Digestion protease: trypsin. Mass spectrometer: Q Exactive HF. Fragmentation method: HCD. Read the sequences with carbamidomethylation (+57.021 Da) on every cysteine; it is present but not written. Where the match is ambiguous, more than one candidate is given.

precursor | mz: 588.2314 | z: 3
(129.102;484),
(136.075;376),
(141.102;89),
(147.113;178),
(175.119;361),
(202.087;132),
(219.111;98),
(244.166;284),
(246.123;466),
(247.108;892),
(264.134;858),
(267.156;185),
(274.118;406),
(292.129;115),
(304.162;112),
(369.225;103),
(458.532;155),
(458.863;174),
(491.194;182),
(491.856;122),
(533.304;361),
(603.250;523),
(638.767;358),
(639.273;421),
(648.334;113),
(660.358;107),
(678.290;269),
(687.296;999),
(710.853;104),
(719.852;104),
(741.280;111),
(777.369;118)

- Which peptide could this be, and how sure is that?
  QYPAS[+79.9663]DDEEDTKER (prob. 99%)

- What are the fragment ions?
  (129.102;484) unassigned,
(136.075;376) imm(Y),
(141.102;89) unassigned,
(147.113;178) unassigned,
(175.119;361) y1,
(202.087;132) unassigned,
(219.111;98) unassigned,
(244.166;284) unassigned,
(246.123;466) unassigned,
(247.108;892) unassigned,
(264.134;858) a2,
(267.156;185) y4(2+),
(274.118;406) b2-18,
(292.129;115) b2,
(304.162;112) y2,
(369.225;103) unassigned,
(458.532;155) unassigned,
(458.863;174) unassigned,
(491.194;182) y12(3+),
(491.856;122) unassigned,
(533.304;361) y4,
(603.250;523) y10-98(2+),
(638.767;358) y11-98(2+),
(639.273;421) y11-98(2+) 13C,
(648.334;113) y5,
(660.358;107) unassigned,
(678.290;269) unassigned,
(687.296;999) y12-98(2+),
(710.853;104) unassigned,
(719.852;104) unassigned,
(741.280;111) unassigned,
(777.369;118) y6